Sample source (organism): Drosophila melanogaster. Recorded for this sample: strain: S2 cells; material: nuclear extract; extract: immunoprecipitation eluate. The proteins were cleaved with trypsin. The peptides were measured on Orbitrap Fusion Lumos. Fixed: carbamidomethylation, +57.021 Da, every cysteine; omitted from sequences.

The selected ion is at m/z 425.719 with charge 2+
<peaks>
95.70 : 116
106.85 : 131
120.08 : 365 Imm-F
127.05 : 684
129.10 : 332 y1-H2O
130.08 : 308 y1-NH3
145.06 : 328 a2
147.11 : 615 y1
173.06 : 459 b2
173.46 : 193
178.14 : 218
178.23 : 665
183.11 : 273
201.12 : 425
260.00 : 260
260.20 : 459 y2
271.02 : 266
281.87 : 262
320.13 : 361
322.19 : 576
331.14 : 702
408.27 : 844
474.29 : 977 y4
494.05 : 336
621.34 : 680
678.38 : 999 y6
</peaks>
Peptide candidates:
1. GDGFDVLK (95%)
Modifications: none
Formula: C38H59N9O13
Bond coverage: 4 of 7
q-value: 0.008
Protein match: AT06125p (Dmel\CG6195, Q9VDV2)
Location: 51-58
Species: Drosophila melanogaster
Measured neutral mass: 849.423 Da